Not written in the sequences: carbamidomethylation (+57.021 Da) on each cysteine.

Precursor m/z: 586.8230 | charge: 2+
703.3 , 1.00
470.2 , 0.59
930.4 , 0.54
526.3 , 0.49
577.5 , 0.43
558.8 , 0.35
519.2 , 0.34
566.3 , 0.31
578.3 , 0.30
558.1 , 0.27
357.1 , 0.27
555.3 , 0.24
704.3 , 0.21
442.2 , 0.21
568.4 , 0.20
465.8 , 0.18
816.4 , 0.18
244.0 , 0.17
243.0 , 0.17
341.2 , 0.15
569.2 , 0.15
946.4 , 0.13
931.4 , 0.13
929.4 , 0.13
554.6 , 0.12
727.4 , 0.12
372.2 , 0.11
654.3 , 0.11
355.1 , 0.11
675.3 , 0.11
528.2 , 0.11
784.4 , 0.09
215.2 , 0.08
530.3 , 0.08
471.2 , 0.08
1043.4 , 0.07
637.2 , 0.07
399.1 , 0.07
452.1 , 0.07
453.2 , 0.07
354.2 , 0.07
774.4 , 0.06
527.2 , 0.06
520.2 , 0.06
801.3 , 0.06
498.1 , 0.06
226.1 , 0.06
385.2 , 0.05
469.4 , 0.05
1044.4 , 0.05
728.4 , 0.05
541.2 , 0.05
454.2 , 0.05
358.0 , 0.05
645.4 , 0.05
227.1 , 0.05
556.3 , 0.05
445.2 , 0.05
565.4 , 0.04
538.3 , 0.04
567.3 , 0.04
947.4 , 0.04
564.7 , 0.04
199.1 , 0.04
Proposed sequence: IENLIAM(ox)QPK (prob. 0.99)
PTMs: oxidation on M7
Calculated mass: 1171.6271 Da
Precursor mass error: +3.7 ppm
Explained intensity: 63%
Bond coverage: 7 of 9
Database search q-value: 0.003
Observed mass: 1171.631 Da
Peptide ends: one end was not made by the enzyme
Ions assigned: a2 215.2, y2-H2O 226.1, b2 243.0, y2 244.0, y3-H2O 354.2, y3-NH3 355.1, b3 357.1, b3 M+1 358.0, y3 372.2, a4 442.2, b4-H2O 452.1, y8(2+) 465.8, b4 470.2, b4 M+1 471.2, y4 519.2, y4 M+1 520.2, y9(2+) 530.3, a5 555.3, b5-H2O 565.4, b5-NH3 566.3, b5-NH3 M+1 567.3, parent-H2O(2+) 577.5, b6-NH3 637.2, b6 654.3, y6 703.3, y6 M+1 704.3, b7 801.3, y7 816.4, b8 929.4, y8 930.4, y8 M+1 931.4

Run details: Sample details: run type: standard; material: synthetic tryptic peptide pool. The instrument in this experiment was Orbitrap Fusion ETD; ions were fragmented by CID. Low-resolution MS/MS; allow 0.5 m/z on fragment masses. Source: synthetic peptides.